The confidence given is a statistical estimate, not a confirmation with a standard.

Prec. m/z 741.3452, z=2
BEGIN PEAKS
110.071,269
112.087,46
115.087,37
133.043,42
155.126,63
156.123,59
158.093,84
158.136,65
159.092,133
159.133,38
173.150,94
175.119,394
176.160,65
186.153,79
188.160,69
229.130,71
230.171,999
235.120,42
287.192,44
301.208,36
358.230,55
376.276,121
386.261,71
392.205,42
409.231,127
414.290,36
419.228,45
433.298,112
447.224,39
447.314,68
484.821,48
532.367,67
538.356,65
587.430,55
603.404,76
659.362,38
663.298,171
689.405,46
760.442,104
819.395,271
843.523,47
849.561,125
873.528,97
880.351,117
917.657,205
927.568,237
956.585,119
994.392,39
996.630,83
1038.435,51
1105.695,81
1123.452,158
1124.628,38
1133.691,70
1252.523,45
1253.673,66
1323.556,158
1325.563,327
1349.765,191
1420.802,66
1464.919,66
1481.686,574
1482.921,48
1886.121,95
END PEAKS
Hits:
1. [TMT6plex]-GC[Carbamidomethyl]TDC[Carbamidomethyl]GWGLAR (99%)
PTMs: a TMT 6/10/11-plex tag on the N-terminus, carbamidomethylation on C2 and carbamidomethylation on C5; Calculated mass: 1480.6754 Da; Precursor mass error: +0.3 ppm; Bonds covered: 7 of 10; Taxon: Homo sapiens; Precursor neutral mass: 1480.676 Da
Interpreted peaks: Imm-R-NH3 (112.087), Imm-C(cam) (133.043), y1-NH3 (158.093), Imm-W (159.092), y1 (175.119), y2-NH3 (229.130), cleaved tag (230.171), b1 (287.192), a2 (419.228), b2 (447.224), y6 (659.362), b4 (663.298), y7 (819.395), b6 (880.351), b8 (1123.452), parent (1481.686)

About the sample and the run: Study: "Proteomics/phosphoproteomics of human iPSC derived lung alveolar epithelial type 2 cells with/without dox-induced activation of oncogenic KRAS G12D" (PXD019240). Taxon: Homo sapiens. Human iPSC-derived alveolar epithelial type 2 cells (iAEC2s) engineered with a doxycycline-inducible oncogenic KRAS G12D cassette were used to model the earliest events of lung adenocarcinoma initiation. Dox-exposed and vehicle-exposed cells were compared by TMT-labelled deep proteomics and phosphoproteomics; all eight samples were pooled in one TMT set, so every run holds both conditions. Experimental condition: strain: iPSC line with NKX2-1 GFP and SFTPC tdTomato reporters; material: iPSC-derived alveolar epithelial type 2 cells; genotype: doxycycline-inducible KRAS G12D in AAVS1; extract: whole proteome; tmt mix: doxycycline vs vehicle. The digesting enzyme was trypsin. Analysis was carried out on Q Exactive HF-X. These are deconvoluted peaks, so an ion of higher charge, the precursor included, can appear at its 1+ m/z.